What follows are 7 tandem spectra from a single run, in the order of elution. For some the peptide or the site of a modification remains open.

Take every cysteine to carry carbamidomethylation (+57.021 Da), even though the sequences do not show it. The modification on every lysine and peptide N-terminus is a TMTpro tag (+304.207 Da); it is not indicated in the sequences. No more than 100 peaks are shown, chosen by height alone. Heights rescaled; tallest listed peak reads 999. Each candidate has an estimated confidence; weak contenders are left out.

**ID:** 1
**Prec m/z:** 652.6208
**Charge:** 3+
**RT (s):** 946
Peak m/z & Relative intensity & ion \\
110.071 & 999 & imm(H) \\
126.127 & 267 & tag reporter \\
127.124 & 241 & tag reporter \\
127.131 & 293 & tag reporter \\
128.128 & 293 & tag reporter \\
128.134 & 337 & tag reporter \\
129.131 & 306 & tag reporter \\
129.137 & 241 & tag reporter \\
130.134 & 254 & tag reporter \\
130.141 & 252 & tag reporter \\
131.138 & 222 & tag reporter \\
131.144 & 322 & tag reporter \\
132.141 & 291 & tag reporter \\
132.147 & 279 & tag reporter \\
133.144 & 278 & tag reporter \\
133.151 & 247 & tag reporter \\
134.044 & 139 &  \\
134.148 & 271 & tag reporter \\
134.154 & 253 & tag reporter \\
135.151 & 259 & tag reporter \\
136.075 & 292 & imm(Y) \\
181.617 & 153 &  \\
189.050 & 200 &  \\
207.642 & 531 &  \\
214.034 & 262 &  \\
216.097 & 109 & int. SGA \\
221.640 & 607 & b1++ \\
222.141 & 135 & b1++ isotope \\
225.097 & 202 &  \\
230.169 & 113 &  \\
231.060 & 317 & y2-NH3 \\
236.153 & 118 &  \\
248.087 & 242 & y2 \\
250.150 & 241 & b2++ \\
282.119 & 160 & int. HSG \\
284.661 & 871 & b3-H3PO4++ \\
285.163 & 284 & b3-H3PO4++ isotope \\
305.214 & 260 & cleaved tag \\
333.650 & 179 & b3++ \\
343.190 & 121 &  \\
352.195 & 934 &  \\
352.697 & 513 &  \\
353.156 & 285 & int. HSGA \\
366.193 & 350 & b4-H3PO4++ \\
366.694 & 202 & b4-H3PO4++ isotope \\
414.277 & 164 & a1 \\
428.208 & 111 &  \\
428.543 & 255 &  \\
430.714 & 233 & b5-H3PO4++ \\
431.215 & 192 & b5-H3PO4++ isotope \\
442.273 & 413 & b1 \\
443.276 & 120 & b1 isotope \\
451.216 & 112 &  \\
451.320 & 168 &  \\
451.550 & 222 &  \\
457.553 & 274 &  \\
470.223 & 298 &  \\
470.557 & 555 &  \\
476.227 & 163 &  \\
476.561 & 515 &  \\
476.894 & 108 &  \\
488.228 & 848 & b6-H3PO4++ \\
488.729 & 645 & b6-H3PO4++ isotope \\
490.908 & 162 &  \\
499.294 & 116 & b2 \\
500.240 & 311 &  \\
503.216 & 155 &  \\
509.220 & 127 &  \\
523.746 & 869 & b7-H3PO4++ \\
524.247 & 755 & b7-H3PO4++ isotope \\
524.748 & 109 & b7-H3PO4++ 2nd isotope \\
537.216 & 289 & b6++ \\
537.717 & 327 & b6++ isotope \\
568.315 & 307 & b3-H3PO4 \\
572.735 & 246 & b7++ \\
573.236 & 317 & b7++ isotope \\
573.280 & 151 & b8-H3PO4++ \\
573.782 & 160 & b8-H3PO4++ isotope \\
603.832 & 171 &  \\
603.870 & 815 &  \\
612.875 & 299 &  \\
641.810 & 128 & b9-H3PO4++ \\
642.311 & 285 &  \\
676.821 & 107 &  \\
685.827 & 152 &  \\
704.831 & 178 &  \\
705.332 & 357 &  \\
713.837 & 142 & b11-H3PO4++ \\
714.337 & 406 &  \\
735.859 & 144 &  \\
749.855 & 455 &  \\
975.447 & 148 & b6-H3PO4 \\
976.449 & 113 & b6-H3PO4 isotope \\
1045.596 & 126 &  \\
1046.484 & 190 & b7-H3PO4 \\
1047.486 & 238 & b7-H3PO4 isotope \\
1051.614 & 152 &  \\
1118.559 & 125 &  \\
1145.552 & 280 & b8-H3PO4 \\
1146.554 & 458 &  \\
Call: HGS(+79.97)YEDAVHSGALND (confidence 99%)
Modified residues: phosphorylation on S3 | Species: Homo sapiens

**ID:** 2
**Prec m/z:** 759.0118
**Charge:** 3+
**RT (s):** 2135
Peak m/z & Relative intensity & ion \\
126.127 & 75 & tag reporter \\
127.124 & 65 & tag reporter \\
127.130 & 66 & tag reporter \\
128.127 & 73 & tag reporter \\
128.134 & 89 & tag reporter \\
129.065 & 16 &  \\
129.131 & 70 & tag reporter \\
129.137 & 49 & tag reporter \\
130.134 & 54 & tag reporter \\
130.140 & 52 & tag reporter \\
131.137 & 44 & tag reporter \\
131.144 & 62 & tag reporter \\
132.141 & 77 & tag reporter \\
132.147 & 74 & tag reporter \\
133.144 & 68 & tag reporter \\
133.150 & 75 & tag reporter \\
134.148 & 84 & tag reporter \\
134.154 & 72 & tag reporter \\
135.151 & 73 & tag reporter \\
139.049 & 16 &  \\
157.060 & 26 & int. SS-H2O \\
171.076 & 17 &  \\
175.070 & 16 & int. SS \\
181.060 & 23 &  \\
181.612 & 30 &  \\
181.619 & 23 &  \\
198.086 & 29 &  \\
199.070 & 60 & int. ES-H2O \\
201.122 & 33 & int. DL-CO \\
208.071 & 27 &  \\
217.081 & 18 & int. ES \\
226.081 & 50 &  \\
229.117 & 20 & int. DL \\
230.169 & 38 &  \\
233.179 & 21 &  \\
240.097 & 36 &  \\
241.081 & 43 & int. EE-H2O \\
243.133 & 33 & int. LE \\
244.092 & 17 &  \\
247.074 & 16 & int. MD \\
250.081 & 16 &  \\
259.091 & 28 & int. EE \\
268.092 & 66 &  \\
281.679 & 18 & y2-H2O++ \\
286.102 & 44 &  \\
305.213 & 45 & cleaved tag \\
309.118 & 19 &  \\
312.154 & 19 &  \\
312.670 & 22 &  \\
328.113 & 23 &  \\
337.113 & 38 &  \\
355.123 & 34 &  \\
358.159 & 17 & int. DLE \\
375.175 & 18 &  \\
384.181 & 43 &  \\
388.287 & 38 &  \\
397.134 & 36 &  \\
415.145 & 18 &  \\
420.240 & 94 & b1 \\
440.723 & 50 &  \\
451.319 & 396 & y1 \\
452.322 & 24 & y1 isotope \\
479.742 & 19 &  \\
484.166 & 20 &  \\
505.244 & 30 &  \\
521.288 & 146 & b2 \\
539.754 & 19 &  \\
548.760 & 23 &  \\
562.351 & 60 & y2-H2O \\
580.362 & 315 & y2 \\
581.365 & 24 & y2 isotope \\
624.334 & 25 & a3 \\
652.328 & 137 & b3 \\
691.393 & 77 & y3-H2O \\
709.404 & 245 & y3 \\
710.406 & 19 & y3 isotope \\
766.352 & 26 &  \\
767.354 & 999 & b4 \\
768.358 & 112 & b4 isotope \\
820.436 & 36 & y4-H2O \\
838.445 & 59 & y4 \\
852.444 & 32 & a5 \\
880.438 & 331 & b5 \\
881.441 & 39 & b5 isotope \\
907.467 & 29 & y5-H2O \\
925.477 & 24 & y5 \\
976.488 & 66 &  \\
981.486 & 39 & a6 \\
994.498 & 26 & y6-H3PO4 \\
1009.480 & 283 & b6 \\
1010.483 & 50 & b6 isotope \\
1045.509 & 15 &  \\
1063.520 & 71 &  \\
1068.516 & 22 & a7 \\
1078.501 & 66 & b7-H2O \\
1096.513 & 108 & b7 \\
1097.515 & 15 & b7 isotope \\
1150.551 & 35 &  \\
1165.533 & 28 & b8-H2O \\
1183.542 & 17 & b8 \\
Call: DTMDLESSS(+79.97)SEEEK (confidence 70%); or DTMDLESSSS(+79.97)EEEK (confidence 25%)
Species: Homo sapiens

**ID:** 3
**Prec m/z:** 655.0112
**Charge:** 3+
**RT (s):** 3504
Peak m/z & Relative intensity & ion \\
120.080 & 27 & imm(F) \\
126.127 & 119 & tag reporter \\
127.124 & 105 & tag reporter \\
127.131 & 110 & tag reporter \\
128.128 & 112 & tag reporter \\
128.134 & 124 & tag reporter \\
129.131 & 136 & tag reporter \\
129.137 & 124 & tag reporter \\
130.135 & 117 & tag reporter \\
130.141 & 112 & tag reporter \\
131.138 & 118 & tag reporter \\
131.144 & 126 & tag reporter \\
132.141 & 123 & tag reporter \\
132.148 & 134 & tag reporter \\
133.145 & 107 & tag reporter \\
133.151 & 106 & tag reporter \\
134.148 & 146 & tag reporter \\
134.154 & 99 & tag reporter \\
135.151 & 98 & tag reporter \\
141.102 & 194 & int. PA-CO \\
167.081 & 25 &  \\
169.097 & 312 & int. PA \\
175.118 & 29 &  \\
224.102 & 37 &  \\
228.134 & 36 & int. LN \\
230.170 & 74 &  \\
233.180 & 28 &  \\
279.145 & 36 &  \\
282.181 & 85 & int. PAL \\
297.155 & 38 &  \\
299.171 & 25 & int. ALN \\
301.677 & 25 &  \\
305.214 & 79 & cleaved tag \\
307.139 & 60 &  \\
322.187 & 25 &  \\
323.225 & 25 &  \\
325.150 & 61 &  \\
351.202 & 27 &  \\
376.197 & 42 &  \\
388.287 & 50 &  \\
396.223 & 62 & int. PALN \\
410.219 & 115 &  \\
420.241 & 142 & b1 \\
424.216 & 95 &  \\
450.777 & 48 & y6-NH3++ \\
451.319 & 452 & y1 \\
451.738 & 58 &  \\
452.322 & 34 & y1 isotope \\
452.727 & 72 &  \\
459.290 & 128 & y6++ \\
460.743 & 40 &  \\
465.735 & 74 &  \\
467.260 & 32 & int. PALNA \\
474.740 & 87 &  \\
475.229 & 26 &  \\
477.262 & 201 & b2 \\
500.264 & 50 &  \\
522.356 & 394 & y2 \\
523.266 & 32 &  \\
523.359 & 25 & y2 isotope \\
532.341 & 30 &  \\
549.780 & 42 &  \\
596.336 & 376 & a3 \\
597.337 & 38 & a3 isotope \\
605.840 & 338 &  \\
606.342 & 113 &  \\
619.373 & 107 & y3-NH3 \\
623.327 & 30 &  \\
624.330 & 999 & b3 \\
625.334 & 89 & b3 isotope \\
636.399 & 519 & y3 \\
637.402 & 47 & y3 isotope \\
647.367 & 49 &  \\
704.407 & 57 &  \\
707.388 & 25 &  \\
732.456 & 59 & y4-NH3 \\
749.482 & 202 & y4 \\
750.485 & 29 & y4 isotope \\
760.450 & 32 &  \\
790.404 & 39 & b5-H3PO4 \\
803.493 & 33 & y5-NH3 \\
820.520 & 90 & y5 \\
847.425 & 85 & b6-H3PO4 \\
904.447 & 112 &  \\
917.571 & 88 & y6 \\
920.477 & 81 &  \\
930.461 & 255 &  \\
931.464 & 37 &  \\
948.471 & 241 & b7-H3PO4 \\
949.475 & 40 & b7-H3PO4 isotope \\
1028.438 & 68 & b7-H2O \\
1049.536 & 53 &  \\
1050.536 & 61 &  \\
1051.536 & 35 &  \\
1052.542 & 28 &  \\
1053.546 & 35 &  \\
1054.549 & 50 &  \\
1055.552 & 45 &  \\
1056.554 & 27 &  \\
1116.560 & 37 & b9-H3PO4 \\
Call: DGFPS(+79.97)GTPALNAK (confidence 99%)
Modified residues: phosphorylation on S5 | Species: Homo sapiens

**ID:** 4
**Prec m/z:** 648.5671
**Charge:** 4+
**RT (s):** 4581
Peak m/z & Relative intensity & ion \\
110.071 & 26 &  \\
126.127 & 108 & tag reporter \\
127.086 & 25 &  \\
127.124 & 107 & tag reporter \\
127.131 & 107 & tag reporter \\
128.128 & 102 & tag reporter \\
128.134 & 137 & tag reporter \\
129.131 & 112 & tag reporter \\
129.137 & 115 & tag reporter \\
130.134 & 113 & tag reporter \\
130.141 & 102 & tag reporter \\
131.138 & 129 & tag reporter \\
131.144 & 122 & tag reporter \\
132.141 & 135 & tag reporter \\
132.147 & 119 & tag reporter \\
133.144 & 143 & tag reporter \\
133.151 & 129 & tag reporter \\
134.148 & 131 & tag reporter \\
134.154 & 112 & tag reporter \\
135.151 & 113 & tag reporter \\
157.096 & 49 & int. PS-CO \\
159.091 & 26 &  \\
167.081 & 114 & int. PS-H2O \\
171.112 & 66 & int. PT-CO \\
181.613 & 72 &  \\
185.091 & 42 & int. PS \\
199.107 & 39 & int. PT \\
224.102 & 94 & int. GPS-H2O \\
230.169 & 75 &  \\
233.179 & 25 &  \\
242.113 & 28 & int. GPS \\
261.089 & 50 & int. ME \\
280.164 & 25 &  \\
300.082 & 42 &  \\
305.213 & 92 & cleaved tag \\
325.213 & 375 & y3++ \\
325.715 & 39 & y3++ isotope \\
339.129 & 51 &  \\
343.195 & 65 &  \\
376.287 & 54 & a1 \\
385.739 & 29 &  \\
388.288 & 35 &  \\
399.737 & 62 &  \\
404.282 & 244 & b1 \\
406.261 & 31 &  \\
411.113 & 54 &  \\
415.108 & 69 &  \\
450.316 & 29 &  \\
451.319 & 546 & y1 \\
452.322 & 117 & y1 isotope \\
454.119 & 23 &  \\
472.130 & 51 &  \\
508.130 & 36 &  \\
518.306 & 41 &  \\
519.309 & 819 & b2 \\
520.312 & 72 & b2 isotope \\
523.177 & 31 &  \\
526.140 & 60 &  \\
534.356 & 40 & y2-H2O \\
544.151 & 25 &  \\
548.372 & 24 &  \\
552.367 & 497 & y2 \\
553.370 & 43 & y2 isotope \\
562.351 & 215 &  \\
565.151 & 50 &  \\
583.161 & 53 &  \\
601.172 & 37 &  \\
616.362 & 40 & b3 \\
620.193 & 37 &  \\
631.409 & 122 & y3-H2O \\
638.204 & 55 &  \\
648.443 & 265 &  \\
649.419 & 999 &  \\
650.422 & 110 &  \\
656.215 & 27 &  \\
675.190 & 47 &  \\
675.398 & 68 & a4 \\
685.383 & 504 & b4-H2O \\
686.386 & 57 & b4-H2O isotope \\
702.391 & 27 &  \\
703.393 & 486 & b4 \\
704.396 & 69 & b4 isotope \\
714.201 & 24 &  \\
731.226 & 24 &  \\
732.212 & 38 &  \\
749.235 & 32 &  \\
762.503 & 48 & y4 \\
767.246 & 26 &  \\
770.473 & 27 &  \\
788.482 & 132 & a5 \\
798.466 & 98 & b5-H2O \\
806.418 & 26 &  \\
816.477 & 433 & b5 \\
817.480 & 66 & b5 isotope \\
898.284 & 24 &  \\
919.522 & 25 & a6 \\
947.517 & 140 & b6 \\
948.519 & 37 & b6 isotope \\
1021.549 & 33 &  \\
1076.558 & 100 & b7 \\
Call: VDPSLMEDS(+79.97)DDGPSLPTK (confidence 80%); or VDPSLMEDSDDGPS(+79.97)LPTK (confidence 15%)
Species: Homo sapiens

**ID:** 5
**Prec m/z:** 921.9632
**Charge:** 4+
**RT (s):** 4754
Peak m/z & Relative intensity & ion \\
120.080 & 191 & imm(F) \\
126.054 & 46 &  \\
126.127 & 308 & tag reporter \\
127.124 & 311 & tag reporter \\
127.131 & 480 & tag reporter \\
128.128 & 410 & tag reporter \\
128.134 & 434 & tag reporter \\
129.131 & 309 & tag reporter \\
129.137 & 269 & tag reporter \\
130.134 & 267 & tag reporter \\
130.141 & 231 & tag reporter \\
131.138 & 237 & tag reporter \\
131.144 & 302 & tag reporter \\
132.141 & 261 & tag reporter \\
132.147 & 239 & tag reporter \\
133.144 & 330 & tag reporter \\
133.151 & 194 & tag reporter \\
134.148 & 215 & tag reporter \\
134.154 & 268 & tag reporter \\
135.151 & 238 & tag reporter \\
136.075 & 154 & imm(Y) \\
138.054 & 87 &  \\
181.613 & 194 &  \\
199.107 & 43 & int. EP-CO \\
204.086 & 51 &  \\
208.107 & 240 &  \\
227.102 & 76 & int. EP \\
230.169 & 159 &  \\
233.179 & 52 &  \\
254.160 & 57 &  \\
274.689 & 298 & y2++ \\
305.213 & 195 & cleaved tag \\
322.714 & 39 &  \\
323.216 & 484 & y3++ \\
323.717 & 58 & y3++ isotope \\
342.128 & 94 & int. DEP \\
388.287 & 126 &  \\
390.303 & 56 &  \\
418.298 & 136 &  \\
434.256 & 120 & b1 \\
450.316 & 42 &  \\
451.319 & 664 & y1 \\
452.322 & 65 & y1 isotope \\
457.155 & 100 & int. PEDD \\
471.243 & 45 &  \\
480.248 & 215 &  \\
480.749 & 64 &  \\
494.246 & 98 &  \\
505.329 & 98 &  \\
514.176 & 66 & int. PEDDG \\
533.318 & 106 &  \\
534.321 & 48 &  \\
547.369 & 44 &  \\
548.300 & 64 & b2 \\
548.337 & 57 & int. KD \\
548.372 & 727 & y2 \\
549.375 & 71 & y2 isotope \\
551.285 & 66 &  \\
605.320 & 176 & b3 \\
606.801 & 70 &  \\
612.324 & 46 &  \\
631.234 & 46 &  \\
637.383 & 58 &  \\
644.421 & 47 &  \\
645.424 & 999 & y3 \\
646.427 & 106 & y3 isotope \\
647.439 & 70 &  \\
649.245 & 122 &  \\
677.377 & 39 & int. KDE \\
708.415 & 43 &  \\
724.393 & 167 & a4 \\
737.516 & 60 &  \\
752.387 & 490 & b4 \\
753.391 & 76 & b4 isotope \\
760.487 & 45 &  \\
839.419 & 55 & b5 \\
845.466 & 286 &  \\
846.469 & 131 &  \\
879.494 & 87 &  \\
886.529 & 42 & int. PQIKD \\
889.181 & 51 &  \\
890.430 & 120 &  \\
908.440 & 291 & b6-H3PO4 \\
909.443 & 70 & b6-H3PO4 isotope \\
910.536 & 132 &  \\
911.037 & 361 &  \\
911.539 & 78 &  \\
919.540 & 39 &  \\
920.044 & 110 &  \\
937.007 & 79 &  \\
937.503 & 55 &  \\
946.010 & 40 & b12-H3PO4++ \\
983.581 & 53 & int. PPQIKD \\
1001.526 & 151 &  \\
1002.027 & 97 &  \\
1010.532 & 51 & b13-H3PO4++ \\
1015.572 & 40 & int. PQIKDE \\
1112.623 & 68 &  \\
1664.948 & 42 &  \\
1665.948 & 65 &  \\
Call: ENGFSS(+79.97)PPQIKDEPEDDGYFVPPK (confidence 98%)
Modified residues: phosphorylation on S6 | Species: Homo sapiens

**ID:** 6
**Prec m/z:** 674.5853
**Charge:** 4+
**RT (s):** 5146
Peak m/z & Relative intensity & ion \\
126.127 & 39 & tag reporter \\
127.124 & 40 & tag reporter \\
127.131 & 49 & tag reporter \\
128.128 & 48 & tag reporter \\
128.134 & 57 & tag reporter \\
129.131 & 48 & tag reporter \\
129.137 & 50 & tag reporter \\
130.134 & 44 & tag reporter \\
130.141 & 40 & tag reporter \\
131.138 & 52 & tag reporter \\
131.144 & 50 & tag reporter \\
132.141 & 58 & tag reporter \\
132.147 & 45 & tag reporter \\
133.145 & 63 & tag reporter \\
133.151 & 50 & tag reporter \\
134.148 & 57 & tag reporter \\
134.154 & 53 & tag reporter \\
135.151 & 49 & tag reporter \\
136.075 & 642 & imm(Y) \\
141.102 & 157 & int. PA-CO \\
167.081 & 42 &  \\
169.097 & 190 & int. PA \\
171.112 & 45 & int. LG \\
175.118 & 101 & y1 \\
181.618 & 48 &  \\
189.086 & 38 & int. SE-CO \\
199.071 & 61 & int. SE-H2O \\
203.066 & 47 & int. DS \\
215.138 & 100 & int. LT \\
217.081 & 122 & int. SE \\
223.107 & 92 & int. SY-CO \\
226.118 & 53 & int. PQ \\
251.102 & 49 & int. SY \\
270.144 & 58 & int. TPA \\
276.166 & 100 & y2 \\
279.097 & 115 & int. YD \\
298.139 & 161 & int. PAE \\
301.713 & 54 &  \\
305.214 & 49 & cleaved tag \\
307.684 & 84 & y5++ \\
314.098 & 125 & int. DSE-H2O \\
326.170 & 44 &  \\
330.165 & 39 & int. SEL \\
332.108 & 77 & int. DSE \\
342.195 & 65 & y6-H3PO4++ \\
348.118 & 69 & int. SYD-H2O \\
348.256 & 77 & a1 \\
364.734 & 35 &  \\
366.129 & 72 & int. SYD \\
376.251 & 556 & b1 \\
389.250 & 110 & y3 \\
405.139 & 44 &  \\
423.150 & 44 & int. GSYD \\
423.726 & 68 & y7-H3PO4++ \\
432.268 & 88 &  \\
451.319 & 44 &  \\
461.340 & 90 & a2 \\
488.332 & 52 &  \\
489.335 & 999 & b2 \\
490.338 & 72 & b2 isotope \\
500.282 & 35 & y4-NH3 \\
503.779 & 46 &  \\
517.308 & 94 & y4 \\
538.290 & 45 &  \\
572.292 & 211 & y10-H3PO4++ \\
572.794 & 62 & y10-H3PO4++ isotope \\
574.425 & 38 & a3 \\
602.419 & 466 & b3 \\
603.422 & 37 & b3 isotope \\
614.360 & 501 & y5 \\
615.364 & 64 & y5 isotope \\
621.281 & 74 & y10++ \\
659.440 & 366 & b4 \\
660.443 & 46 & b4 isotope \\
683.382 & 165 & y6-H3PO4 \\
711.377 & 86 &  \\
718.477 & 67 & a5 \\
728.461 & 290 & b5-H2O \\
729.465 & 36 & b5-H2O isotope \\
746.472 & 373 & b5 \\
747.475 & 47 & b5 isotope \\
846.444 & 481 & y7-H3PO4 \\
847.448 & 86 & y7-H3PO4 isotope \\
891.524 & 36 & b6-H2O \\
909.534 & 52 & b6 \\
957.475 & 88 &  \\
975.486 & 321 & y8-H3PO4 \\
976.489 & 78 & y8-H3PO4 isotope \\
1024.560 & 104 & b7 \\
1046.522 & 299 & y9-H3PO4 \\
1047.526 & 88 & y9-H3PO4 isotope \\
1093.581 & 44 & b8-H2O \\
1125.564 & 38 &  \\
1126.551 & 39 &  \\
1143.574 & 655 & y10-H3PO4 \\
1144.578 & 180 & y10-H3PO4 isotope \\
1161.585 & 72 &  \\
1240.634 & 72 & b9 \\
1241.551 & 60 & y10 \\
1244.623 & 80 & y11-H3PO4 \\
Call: AILGSYDSELTPAEYS(+79.97)PQLTR (confidence 99%)
Modified residues: phosphorylation on S16 | Species: Homo sapiens

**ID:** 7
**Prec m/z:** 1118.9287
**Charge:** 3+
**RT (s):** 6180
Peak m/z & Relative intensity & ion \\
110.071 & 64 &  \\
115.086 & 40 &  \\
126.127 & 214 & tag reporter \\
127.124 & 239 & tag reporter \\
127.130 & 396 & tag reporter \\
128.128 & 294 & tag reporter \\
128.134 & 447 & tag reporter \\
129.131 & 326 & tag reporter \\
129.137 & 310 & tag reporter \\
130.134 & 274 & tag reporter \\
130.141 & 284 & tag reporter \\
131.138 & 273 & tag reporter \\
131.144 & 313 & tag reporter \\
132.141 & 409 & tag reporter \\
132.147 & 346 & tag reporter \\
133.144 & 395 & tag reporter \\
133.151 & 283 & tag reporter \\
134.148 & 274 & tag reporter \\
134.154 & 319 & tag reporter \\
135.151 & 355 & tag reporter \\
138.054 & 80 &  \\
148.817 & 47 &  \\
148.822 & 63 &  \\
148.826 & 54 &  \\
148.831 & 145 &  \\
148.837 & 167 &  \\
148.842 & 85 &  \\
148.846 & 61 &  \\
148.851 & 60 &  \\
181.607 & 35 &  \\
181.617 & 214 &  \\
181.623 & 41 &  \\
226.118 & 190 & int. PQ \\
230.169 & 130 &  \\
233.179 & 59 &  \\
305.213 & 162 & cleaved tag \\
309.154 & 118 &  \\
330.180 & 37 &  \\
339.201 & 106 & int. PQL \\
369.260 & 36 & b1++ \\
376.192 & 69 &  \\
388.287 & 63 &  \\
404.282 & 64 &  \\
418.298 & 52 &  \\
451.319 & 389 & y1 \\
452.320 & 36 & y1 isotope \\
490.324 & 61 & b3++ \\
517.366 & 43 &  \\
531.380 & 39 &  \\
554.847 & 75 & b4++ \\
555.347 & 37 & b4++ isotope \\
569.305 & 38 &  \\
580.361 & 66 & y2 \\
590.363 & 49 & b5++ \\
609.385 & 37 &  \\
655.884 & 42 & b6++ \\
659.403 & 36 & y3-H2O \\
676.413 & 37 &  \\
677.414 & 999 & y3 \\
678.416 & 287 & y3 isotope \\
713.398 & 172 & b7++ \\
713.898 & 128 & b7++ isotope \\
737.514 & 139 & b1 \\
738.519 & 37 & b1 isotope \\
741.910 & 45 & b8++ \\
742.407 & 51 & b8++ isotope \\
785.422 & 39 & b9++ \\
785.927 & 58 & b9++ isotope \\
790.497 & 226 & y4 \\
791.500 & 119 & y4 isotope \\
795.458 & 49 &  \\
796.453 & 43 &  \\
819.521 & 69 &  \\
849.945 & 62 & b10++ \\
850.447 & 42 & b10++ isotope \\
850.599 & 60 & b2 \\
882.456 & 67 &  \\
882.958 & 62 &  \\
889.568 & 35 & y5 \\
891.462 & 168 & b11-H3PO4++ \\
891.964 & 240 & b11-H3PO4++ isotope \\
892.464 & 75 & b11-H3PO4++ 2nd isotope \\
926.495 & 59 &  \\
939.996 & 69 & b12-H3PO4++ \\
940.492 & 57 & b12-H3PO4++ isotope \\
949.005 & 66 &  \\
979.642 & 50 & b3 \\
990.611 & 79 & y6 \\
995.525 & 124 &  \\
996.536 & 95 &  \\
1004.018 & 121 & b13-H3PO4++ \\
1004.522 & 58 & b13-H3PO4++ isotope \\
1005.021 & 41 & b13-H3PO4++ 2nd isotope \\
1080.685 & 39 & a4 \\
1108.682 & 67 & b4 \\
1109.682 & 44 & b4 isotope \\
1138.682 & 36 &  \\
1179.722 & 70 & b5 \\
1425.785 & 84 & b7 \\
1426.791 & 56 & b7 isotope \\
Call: KIEEAMDGSET(+79.97)PQLFTVLPEK (confidence 99%)
Modified residues: phosphorylation on T11 | Species: Homo sapiens

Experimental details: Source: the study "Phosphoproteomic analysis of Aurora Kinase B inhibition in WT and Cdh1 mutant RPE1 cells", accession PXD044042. In terms of species, the sample is from Homo sapiens. Sample details: strain: RPE1; material: cells; tmt mix: wild type and Cdh1 mutant, barasertib and untreated. The proteins were cleaved with trypsin. Instrument: Orbitrap Eclipse; fragmentation: HCD.